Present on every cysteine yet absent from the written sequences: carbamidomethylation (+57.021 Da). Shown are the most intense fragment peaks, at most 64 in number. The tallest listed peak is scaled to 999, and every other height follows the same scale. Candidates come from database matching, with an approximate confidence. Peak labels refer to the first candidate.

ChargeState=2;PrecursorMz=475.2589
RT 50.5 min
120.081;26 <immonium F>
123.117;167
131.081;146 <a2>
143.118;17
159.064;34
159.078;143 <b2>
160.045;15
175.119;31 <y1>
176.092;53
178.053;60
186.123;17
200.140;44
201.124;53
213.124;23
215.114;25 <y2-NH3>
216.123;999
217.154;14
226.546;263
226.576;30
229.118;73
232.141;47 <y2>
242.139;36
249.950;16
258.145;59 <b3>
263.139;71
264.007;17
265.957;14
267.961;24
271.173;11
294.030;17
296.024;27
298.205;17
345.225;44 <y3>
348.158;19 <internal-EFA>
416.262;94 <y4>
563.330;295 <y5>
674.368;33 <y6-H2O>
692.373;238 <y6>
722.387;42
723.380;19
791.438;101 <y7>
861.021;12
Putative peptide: SAVEFAIGR
Posterior probability: 0.99
Lower-ranked matches: none found
Error: +0.4 ppm
Matched intensity: 37%
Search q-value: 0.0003
Neutral mass: 948.503 Da

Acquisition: The study asks which enzymes the thermophilic anaerobic bacterium Fervidobacterium sp. 21710 uses to degrade chicken feather keratin. Cells were grown with feather or glucose as sole carbon source, and both the cellular proteome and the exoproteome were analysed by label-free shotgun proteomics and compared between feather and glucose cultures. Proteins extracted by bead-beating, short SDS-PAGE migration, single band excised, cysteines alkylated, trypsin digestion; peptides analysed on Orbitrap Exploris 480 in data-dependent mode; spectral counting. Sample conditions: organism: Fervidobacterium sp; strain: DSM 21710; genome: CP126500. Proteins were proteolysed with trypsin. Data acquired on Orbitrap Exploris 480.